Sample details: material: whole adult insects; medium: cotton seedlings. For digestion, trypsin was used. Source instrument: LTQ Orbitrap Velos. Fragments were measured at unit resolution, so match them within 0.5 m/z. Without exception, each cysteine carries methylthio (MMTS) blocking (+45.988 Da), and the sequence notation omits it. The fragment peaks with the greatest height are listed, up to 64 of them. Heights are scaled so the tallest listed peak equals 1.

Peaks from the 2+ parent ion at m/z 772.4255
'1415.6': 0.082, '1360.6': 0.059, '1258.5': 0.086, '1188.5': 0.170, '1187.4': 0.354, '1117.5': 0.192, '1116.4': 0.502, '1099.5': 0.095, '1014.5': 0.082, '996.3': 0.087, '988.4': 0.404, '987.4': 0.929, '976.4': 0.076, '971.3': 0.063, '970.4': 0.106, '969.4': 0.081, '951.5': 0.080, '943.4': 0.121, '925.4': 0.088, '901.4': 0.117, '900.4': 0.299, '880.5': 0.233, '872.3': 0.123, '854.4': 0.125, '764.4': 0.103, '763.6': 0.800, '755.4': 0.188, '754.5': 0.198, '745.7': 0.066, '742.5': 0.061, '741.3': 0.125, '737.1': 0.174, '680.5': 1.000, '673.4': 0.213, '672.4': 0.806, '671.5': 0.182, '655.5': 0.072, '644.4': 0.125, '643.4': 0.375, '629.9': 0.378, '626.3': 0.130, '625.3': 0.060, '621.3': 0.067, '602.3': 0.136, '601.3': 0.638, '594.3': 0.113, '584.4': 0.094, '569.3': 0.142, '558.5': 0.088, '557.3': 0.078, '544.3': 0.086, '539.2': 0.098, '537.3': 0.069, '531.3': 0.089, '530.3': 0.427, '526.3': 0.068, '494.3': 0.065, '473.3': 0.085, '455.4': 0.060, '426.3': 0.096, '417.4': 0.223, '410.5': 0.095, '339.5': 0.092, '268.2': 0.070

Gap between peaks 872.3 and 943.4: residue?
Observed 71.1, residue mass 71.0, matched to alanine (A).

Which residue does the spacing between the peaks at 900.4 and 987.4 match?
The two peaks differ by 87.0; this matches serine (S), residue mass 87.0.

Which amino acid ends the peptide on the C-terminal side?
That is lysine (K).

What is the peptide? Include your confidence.
ALTAAESEVAALNRK (prob. 99%)

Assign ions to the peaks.
y13++: 680.5
y9: 987.4
y6: 672.4
parent-H2O++: 763.6
y5: 601.3
y10: 1116.4
y4: 530.3
y9 13C: 988.4
y12++: 629.9
y11: 1187.4
y8: 900.4
y6 13C: 673.4
y10 13C: 1117.5
y13-H2O++: 671.5
y14++: 737.1
y11 13C: 1188.5
y5 13C: 602.3
b7-H2O: 626.3
b9-H2O: 854.4
b9: 872.3
b10: 943.4
y8 13C: 901.4
y11++: 594.3
y9-NH3: 970.4
b6-H2O: 539.2
y10-NH3 or a12: 1099.5
y5-NH3: 584.4
y4 13C: 531.3
b10-H2O: 925.4
b11-H2O: 996.3
y12: 1258.5
b11: 1014.5
y9-H2O: 969.4
b6: 557.3
y6-NH3: 655.5
b3-H2O: 268.2
y9++: 494.3
y9-NH3 13C: 971.3

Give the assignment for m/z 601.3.
It is y5 at m/z 601.3: the last 5 residues (ALNRK), charge 1+.